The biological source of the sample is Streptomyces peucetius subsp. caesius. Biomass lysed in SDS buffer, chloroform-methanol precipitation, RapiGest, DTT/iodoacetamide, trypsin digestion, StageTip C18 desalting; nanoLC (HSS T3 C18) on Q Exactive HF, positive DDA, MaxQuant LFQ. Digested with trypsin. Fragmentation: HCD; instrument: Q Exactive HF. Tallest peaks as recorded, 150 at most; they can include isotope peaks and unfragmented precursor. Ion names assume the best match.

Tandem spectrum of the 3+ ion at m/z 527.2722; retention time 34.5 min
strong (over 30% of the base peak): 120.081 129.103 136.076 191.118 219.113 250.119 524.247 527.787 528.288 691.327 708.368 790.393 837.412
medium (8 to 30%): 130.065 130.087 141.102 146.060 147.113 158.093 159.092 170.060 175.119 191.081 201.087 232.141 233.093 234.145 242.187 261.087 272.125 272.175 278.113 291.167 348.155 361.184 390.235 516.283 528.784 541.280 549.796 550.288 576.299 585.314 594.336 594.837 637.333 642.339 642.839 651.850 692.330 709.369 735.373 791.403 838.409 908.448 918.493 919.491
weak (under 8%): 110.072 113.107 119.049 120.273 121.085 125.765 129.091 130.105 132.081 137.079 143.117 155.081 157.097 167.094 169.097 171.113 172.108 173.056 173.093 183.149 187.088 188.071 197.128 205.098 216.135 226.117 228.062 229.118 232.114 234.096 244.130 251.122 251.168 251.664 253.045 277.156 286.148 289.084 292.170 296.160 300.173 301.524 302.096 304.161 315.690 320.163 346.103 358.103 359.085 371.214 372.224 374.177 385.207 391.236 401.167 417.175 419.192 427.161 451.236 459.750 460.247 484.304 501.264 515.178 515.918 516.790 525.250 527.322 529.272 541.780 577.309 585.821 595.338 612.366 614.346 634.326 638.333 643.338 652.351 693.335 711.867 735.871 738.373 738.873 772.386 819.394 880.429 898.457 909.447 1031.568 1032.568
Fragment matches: 147.113 is y1 +K, 234.145 is y2 +S, 291.167 is y3 +G, 390.235 is y4 +V, 576.299 is y6 +GE, 691.327 is y7 +D, 790.393 is y8 +V, 918.493 is y9 +K, 459.750 is y9^2, 1031.568 is y10 +L, 594.336 is y12^2 +GV, 651.850 is y13^2 +D, 278.113 is b2 +NY, 129.103 is y1-H2O, 130.087 is y1-NH3, 216.135 is y2-H2O, 372.224 is y4-H2O, 501.264 is y5-H2O, 451.236 is y9-NH3^2, 261.087 is b2-NH3, 250.119 is a2, 226.117 is int VGS-H2O, 244.130 is int VGS, 272.125 is int DGV, 302.096 is int DGE, 385.207 is int DGVL, 401.167 is int VDGE, 136.076 is imm. Y, 130.105 is y1-H2O isotope, 137.079 is imm. Y isotope, 251.122 is a2 isotope, 292.170 is y3 isotope, 391.236 is y4 isotope, 460.247 is y9^2 isotope, 594.837 is y12^2 isotope, 595.338 is y12^2 2nd isotope, 652.351 is y13^2 isotope, 692.330 is y7 isotope, 693.335 is y7 2nd isotope, 791.403 is y8 isotope, 919.491 is y9 isotope, 1032.568 is y10 isotope
Best match: NYDGVLKVDGEVGSK
How sure: 99%
PTMs: none; Precursor mass error: +3.7 ppm; Share of listed intensity explained: 34%; Cleavages seen: 11 of 14; Protein: Fructose-bisphosphate aldolase (fbaA, A0ABY6I8X1); Protein positions: 291-305; Species: Streptomyces peucetius